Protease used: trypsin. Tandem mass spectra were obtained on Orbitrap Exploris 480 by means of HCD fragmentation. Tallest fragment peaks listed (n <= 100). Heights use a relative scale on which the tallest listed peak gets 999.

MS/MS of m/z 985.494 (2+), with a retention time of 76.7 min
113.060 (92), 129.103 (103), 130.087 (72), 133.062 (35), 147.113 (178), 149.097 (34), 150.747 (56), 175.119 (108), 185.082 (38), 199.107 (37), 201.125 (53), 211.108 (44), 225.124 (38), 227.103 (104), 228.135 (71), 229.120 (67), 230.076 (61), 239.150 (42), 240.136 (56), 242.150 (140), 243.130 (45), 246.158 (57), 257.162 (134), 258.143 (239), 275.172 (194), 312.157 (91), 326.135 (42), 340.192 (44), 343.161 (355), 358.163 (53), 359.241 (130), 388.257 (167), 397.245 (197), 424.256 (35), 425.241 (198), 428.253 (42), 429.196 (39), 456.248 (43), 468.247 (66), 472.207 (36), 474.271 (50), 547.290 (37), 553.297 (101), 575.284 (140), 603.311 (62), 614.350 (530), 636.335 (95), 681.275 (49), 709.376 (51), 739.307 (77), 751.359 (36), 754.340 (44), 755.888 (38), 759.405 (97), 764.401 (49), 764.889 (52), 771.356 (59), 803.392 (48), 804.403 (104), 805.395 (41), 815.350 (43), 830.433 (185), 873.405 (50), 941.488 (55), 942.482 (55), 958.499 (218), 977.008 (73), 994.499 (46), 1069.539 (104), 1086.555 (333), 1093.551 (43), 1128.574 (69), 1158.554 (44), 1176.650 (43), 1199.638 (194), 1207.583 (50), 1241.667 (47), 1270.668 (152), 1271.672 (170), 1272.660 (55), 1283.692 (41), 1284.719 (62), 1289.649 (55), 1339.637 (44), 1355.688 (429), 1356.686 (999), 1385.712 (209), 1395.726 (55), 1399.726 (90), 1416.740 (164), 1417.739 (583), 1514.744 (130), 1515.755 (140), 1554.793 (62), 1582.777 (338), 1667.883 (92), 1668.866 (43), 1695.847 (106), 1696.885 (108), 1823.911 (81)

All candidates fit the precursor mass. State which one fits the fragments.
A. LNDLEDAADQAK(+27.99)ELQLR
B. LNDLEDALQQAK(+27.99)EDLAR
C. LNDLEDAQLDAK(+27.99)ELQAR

Candidate B, LNDLEDALQQAK(+27.99)EDLAR.

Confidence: probable, 90%
Labelled peaks:
y(1): 175.119
y(2): 246.158
y(3): 359.241
y(4): 474.271
y(5): 603.311
y(6): 759.405
y(7): 830.433
y(8): 958.499
y(9): 1086.555
y(10): 1199.638
y(11): 1270.668
y(12): 1385.712
y(13): 1514.744
b(2): 228.135
b(3): 343.161
b(4): 456.248
b(7): 771.356
y(9)-NH3: 1069.539
b(2)-NH3: 211.108
b(3)-NH3: 326.135
b(7)-NH3: 754.340
b(9)-H2O: 994.499
a(4): 428.253
DLE internal: 358.163
LEDA internal: 429.196
NDLE internal: 472.207
y(11)+i: 1271.672
y(13)+i: 1515.755